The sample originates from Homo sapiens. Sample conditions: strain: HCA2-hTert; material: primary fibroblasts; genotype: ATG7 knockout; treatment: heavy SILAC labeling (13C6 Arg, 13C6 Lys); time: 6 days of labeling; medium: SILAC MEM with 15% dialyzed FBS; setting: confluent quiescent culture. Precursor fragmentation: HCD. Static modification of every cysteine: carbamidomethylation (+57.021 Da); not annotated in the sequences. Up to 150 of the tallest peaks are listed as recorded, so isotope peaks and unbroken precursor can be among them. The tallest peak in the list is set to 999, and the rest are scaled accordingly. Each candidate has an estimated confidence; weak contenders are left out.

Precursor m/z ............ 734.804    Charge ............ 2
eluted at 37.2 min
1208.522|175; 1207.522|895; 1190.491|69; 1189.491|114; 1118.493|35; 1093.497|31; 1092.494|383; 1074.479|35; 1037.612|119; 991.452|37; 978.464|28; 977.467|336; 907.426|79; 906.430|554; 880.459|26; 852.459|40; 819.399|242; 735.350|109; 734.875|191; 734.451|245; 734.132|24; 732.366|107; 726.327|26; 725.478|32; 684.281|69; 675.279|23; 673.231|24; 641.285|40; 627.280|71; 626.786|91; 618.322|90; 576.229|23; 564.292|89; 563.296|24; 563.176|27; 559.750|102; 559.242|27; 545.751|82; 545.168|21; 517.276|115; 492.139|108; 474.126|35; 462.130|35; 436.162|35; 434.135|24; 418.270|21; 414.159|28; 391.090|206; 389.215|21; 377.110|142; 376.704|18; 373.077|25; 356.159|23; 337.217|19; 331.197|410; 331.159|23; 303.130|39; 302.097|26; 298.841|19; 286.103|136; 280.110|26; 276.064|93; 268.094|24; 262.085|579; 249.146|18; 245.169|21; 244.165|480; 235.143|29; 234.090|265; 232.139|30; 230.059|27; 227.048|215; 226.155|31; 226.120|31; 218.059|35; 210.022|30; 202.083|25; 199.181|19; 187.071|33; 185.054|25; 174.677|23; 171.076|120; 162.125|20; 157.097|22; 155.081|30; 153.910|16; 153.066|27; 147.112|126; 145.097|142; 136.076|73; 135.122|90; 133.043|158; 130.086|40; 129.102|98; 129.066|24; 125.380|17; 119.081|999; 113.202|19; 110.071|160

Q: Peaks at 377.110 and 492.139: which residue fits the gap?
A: It works out to 115.029, which fits aspartate (D) (residue mass 115.027).

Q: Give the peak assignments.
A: y11 (1207.522) | b2 (262.085) | y8 (906.430) | y2 (244.165) | y3 (331.197) | y10 (1092.494) | y9 (977.467) | a2 (234.090) | y7 (819.399) | internal-CDD (391.090) | y11 isotope (1208.522) | immonium C(cam) (133.043) | b3 (377.110) | y1 (147.112) | y4 (517.276) | b4 (492.139) | y6 (732.366) | y1-H2O (129.102) | internal-CD (276.064) | y5 (618.322) | y8 isotope (907.426) | y12^2+ (684.281) | y1-NH3 (130.086) | internal-SNT (303.130) | b4-H2O (474.126) | internal-CDDA (462.130) | y10-H2O (1074.479) | internal-DA (187.071) | y10 isotope (1093.497) | y2-H2O (226.155) | y9 isotope (978.464) | b5 (563.176) | internal-DDA (302.097) | internal-SN (202.083) | y12-H2O^2+ (675.279) | b5-H2O (545.168) | y2 isotope (245.169)

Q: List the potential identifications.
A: TCDDASSNTWSPK [confident]

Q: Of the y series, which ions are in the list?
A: y1, y2, y3, y4, y5, y6, y7, y8, y9, y10, y11 and y12.

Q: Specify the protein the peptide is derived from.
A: Protein SEC13 homolog (SEC13, P55735), residues 244 to 256.